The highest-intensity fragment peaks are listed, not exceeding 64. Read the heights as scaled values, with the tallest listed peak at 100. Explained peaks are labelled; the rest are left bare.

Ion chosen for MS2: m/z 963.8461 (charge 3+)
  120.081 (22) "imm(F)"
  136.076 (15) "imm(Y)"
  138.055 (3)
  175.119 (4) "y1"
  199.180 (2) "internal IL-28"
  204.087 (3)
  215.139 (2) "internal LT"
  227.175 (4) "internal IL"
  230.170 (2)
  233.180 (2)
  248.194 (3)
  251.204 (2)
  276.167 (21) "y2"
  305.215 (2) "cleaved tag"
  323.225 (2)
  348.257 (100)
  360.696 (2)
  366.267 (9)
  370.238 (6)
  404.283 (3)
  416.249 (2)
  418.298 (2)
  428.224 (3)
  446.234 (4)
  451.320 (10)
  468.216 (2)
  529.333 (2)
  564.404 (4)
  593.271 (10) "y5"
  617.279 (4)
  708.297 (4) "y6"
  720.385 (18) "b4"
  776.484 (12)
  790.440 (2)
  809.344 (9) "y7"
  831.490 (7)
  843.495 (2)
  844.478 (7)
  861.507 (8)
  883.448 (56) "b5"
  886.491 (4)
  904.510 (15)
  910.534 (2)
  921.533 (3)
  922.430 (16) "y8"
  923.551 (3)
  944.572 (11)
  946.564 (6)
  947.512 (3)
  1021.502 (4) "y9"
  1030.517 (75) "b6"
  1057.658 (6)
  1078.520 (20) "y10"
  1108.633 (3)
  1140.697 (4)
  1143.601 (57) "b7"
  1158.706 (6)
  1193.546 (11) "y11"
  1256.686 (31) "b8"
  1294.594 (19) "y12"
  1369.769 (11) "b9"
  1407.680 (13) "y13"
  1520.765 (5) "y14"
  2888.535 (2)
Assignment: (+304.21)-EASQYFILLILTDGVITDMADTR - firm
Modified residues: a TMTpro tag on the N-terminus; Calculated mass: 2888.5166 Da; Mass error: -0.0 ppm; Share of listed intensity explained: 61%; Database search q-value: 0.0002; Protein's organism: Rattus norvegicus; Order taken from the database: E1-Q4, M19-D21

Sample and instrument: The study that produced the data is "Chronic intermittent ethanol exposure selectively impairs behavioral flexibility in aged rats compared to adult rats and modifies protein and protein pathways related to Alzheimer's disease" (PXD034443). Derived from Rattus norvegicus. Experimental condition: material: hippocampus; time: aged (70 weeks old at start); tmt mix: ethanol gavage and water gavage rats; fraction: 12. The enzyme used for digestion was trypsin. The mass spectrometer used for acquisition was Q Exactive HF.